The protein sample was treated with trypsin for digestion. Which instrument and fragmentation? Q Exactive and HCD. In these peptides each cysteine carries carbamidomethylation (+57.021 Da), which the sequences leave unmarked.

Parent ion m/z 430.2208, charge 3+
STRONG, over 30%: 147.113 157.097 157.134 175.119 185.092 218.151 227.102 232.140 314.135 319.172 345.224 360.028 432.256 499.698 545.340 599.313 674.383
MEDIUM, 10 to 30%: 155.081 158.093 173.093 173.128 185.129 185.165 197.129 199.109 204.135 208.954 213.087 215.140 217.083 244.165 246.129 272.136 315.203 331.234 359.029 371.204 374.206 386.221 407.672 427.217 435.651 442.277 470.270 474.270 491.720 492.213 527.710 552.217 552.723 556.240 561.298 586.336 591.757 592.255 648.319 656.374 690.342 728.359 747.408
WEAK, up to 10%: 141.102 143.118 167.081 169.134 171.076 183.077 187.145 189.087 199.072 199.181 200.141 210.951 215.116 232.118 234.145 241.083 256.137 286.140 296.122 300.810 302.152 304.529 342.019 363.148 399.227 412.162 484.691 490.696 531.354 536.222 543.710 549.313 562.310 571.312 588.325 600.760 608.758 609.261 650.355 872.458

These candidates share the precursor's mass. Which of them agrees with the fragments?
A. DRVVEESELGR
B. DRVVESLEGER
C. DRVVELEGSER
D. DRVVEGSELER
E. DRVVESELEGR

A
How many b and y ions does each candidate match? 11 for A, 7 for B, 6 for C, 6 for D and 9 for E.

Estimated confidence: 99%
Fragment ions:
175.119,y1
232.140,y2
345.224,y3
599.313,b5
561.298,y5
470.270,b4
728.359,b6
474.270,y4
371.204,b3
158.093,y1-17
442.277,a4
272.136,b2
690.342,y6
215.116,y2-17